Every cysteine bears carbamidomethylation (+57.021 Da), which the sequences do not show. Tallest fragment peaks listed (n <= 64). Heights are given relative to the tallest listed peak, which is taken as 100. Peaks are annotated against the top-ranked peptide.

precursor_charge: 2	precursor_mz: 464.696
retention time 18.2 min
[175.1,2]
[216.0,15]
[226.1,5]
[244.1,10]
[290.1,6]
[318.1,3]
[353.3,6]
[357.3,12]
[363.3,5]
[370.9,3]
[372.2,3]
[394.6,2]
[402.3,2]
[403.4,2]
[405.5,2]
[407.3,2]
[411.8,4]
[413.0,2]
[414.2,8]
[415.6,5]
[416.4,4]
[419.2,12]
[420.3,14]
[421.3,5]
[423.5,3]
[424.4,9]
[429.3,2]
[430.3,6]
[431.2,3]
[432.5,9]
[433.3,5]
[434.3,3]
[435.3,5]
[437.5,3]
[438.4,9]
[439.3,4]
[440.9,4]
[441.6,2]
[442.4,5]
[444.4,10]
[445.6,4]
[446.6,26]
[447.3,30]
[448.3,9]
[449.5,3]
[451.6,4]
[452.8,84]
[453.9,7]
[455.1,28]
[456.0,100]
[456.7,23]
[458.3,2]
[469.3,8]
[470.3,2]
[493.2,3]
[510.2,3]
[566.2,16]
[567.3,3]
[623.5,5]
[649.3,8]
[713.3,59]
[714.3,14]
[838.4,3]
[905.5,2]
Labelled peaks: 175.1 (y1), 216.0 (b2), 290.1 (y2), 357.3 (y5 2+), 363.3 (b3), 402.3 (y3-NH3), 419.2 (y3), 456.0 (parent-H2O 2+), 493.2 (b4-NH3), 510.2 (b4), 566.2 (y4), 567.3 (y4 iso1), 713.3 (y5), 714.3 (y5 iso1)
Ranked matches:
  TNFM[Oxidation]EDR (confident, 99%)
Chemical formula: C37H57N11O15S; Explained intensity: 38%; Bonds covered: 5 of 6; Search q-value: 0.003; Measured neutral mass: 927.377 Da; Cleavage: one end was not made by the enzyme; Residues whose order the peaks leave open: T1-N2

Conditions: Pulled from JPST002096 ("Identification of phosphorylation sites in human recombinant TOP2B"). Sample origin: Homo sapiens. The study asks how ERK1 and ERK2 regulate TOP2B during immediate early gene transcription. Recombinant deubiquitinated human TOP2B purified from HEK293 cells was phosphorylated in vitro by ERK1 or ERK2 forms, or given kinase storage buffer only, and the TOP2B gel band was analysed to map phosphorylation sites. Experimental condition: strain: HEK293 (protein source); material: recombinant deubiquitinated TOP2B protein, gel band; treatment: ERK2 kinase; method: nano C18 LC-MS/MS, LTQ-Orbitrap Velos Pro, CID top-10. enzyme=trypsin. Fragmentation: CID. Fragment masses are of low resolution, good to about 0.5 m/z.